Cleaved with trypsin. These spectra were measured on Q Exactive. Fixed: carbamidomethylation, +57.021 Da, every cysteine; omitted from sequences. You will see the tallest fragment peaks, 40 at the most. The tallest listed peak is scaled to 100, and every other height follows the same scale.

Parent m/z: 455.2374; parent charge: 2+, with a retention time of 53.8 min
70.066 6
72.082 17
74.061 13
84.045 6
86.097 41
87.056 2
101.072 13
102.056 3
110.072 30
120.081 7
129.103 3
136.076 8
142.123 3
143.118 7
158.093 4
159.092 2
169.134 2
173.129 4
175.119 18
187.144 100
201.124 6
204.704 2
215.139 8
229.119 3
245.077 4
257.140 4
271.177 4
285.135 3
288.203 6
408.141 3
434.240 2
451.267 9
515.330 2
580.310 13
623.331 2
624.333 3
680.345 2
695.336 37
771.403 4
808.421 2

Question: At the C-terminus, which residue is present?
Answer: It is arginine (R).

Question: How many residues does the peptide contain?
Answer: 7 residues.

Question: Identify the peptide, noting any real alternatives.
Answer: TLDEYLR 99%

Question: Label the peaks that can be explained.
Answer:
a1+	74.061
imm(E-H2O)	84.045
imm(L/I)	86.097
imm(E)	102.056
imm(Y)	136.076
y1-NH3+	158.093
y1+	175.119
a2+	187.144
internal-LD-CO	201.124
b2+	215.139
internal-LD	229.119
internal-DE	245.077
y2-NH3+	271.177
y2+	288.203
internal-DEY	408.141
y3-NH3+	434.240
y3+	451.267
y4+	580.310
y5+	695.336
y6+	808.421